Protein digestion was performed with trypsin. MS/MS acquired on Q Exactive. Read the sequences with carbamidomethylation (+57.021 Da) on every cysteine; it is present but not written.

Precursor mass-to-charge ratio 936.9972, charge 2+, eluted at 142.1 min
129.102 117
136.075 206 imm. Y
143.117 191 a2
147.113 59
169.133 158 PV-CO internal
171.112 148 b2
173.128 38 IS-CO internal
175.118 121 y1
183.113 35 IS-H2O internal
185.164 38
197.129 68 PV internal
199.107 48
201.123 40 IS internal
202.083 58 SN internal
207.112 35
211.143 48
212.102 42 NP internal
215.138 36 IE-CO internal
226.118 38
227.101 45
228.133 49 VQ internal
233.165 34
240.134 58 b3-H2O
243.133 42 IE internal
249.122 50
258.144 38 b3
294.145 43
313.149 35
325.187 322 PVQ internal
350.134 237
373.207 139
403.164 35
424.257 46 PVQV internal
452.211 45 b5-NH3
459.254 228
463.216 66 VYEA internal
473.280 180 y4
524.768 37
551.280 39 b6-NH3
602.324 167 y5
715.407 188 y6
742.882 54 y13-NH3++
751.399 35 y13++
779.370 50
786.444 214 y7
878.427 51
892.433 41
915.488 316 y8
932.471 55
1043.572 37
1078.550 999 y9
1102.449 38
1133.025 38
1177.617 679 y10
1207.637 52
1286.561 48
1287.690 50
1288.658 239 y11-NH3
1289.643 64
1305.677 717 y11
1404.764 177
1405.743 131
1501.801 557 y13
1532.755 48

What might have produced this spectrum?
{"GISNPVQVYEAIENLAR": "99%"}

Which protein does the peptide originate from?
Alkylglycerone-phosphate synthase (MEDL_44639, A0A8S3TNK3), residues 547 to 563.

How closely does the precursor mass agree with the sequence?
The deviation from the calculated m/z of 936.9943 is +3.1 ppm.

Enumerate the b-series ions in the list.
b2 and b3.